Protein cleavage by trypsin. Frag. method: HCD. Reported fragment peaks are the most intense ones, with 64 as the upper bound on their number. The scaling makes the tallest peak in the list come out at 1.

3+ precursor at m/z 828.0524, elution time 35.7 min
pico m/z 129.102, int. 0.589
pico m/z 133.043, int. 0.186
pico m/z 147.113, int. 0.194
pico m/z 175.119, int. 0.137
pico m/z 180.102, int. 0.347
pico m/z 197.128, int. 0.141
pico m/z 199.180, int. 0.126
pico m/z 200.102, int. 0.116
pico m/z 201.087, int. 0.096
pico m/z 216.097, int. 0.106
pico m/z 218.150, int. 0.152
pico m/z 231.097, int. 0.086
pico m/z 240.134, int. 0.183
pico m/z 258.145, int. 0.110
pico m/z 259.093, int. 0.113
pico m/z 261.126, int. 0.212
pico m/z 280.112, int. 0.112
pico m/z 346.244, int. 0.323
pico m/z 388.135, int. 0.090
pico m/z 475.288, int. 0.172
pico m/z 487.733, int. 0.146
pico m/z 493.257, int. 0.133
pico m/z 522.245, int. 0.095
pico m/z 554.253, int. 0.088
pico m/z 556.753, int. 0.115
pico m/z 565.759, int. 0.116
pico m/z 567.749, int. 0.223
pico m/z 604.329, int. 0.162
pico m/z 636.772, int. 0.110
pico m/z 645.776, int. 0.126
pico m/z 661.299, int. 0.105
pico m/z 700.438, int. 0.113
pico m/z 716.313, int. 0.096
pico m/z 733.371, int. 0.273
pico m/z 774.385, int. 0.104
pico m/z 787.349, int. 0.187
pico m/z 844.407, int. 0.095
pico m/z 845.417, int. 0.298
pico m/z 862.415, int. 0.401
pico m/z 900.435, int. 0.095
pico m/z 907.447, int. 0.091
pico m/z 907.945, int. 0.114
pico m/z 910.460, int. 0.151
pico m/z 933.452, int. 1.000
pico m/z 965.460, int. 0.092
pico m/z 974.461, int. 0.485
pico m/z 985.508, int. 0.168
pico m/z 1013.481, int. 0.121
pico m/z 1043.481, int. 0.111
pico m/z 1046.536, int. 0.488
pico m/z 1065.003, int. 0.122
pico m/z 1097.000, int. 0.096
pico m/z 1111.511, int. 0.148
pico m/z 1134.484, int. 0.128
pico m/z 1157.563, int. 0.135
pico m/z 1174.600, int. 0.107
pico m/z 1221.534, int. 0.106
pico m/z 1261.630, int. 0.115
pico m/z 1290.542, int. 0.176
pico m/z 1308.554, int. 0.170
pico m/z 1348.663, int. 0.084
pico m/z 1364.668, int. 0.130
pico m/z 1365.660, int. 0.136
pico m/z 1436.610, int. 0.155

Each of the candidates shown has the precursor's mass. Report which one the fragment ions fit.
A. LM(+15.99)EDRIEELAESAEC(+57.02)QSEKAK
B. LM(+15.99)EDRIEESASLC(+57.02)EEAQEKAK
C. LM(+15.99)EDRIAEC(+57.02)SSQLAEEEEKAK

Chosen: C (LM(+15.99)EDRIAEC(+57.02)SSQLAEEEEKAK).

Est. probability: 0.99
Assignments: 129.102 = y1-H2O, 133.043 = C(cam) immonium, 147.113 = y1, 197.128 = b2-CH4SO, 201.087 = int. AE, 216.097 = int. SQ, 218.150 = y2, 231.097 = int. EE-CO, 240.134 = int. EK-H2O, 258.145 = int. EK, 259.093 = int. EE, 261.126 = b2, 346.244 = y3, 388.135 = int. EEE, 475.288 = y4, 487.733 = b8++, 567.749 = b9++, 604.329 = y5, 645.776 = b11-H2O++, 661.299 = b5, 733.371 = y6, 774.385 = b6, 844.407 = y7-H2O, 845.417 = b7, 862.415 = y7, 910.460 = b8-CH4SO, 933.452 = y8, 974.461 = b8, 1046.536 = y9, 1111.511 = y19++, 1134.484 = b9, 1157.563 = y10-NH3, 1174.600 = y10, 1221.534 = b10, 1261.630 = y11, 1290.542 = b11-H2O, 1308.554 = b11, 1348.663 = y12, 1436.610 = b12